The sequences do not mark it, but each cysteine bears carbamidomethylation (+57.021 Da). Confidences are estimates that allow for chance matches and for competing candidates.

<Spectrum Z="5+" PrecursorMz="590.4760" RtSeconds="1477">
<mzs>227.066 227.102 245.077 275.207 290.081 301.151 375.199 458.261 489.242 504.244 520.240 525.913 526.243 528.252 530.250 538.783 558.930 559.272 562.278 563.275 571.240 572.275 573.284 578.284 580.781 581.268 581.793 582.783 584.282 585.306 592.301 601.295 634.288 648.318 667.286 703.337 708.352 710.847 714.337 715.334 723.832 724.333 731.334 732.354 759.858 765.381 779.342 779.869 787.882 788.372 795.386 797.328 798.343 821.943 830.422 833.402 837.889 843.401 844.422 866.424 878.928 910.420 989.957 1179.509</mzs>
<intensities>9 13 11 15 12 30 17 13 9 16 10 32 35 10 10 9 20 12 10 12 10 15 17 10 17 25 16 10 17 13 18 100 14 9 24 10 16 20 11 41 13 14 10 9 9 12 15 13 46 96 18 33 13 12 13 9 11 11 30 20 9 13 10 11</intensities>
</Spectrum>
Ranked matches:
- LKPEGQREHSEEPGICEEQNPEAER: 90%
Precursor error: +2.4 ppm | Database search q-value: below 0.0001 | Organism: Homo sapiens | Observed mass: 2947.344 Da | Order not shown by the fragments: L1-S10, P13-G14, C16-E18, A23-R25
Peaks accounted for:
y3 375.199
y4 504.244
y5 601.295
y5(2+) 301.151
y6 715.334
y7 843.401
b10(2+) 581.793
b12(2+) 710.847
b14(2+) 787.882
b15(2+) 844.422
b15(3+) 563.275
b10-NH3(2+) 573.284

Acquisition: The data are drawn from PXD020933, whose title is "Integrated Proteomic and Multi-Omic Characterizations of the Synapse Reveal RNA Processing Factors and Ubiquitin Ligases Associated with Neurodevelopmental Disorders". The study covers Homo sapiens and Mus musculus. Sample conditions: strain: hiPSC-derived induced neurons; material: induced neurons; time: 3 weeks; extract: postsynaptic density fraction. The proteins were cleaved with trypsin. These are HCD spectra acquired on Q Exactive.